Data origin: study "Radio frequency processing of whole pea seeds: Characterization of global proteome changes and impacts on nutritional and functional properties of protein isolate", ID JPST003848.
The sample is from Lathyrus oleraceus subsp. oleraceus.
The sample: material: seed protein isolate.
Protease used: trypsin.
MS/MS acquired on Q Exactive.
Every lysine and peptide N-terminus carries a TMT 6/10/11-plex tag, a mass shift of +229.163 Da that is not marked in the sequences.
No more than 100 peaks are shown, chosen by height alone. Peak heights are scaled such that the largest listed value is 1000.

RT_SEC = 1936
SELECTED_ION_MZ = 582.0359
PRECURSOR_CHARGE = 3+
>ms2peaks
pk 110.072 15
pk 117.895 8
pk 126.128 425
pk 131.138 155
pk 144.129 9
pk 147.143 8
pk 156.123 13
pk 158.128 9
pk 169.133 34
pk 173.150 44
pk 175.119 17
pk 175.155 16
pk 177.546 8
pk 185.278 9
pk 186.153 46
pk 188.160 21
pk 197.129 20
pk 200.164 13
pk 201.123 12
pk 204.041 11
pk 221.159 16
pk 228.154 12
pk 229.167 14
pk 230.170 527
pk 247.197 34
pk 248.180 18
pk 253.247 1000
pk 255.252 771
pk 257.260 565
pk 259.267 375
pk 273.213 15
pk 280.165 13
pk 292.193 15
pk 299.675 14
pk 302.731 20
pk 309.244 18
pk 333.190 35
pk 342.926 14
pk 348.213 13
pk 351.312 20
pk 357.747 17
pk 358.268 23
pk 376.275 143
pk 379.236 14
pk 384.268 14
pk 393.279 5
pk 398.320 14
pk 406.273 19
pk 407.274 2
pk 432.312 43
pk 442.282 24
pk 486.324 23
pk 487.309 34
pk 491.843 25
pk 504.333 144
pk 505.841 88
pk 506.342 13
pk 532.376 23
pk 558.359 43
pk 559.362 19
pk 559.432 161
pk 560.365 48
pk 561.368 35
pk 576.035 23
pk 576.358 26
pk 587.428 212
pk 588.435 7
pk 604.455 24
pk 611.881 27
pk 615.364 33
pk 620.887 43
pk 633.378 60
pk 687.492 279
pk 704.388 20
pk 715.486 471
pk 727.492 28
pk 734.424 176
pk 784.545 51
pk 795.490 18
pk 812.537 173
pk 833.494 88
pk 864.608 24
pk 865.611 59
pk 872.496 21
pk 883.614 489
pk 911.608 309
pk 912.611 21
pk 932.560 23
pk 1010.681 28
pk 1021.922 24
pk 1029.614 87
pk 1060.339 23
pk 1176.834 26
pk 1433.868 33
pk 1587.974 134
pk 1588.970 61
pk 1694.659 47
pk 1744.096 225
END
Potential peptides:
* KQPVVTEQK	99%
Modified residues: only the fixed ones
Calculated mass: 1743.0863 Da
Intensity explained: 52%
Bond coverage: 8 of 8
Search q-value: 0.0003
Protein's organism: Pisum sativum
Neutral mass: 1743.086 Da
Fragment annotation:
  126.13 tag reporter
  131.14 tag reporter
  230.17 intact tag
  358.27 y_1-H2O+
  376.28 y_1+
  486.32 y_2-H2O+
  487.31 y_2-NH3+
  504.33 y_2+
  505.84 b_5++
  506.34 b_5++ iso1
  559.43 a_1+
  576.04 p-H2O+++
  576.36 p-NH3+++
  587.43 b_1+
  588.44 b_1+ iso1
  611.88 b_7-H2O++
  615.36 y_3-H2O+
  620.89 b_7++
  633.38 y_3+
  687.49 a_2+
  715.49 b_2+
  734.42 y_4+
  784.55 a_3+
  812.54 b_3+
  833.49 y_5+
  883.61 a_4+
  911.61 b_4+
  912.61 b_4+ iso1
  932.56 y_6+
  1010.68 b_5+
  1029.61 y_7+
  1744.10 p+